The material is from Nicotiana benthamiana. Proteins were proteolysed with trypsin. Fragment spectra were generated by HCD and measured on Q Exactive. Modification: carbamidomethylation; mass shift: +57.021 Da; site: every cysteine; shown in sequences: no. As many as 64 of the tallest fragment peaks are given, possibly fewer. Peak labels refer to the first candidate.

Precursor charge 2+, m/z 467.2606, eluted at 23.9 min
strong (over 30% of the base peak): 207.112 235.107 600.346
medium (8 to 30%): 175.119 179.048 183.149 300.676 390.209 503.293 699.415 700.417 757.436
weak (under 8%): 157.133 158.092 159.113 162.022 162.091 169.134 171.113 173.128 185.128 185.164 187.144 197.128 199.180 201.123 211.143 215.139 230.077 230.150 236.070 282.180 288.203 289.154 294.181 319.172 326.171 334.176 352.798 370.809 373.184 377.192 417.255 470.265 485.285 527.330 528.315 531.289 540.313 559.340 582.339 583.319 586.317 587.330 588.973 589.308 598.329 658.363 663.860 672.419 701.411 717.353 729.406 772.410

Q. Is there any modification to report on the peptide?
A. No, nothing to report.

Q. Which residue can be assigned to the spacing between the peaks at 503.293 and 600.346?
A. Observed 97.053, residue mass 97.053, matched to proline (P).

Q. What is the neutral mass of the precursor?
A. Taking the proton mass 1.00728 off the m/z and then multiplying by 2 gives 932.507 Da.

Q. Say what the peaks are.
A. 157.133: internal IA-CO, 158.092: y(1)-NH3, 169.134: internal VP-CO, 175.119: y(1), 183.149: internal PI-CO, 185.128: internal IA, 197.128: internal VP, 207.112: a(2), 211.143: internal PI, 235.107: b(2), 282.180: internal PIA, 300.676: y(6)++, 319.172: y(3), 334.176: b(3), 373.184: y(4)-NH3, 390.209: y(4), 485.285: y(5)-H2O, 503.293: y(5), 582.339: y(6)-H2O, 583.319: y(6)-NH3, 600.346: y(6), 699.415: y(7)

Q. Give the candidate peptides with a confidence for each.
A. SFVPIASGR 99%

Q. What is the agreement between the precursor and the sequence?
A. With a calculated m/z of 467.2613, the error comes to -1.4 ppm.

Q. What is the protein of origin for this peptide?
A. Protein ASPARTIC PROTEASE IN GUARD CELL 2 (LOC104227595, A0A1U7WVA9, Nicotiana sylvestris), residues 89 to 97; the same sequence is also encoded elsewhere (other genes: 1).

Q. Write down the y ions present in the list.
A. y1, y3, y4, y5, y6 and y7.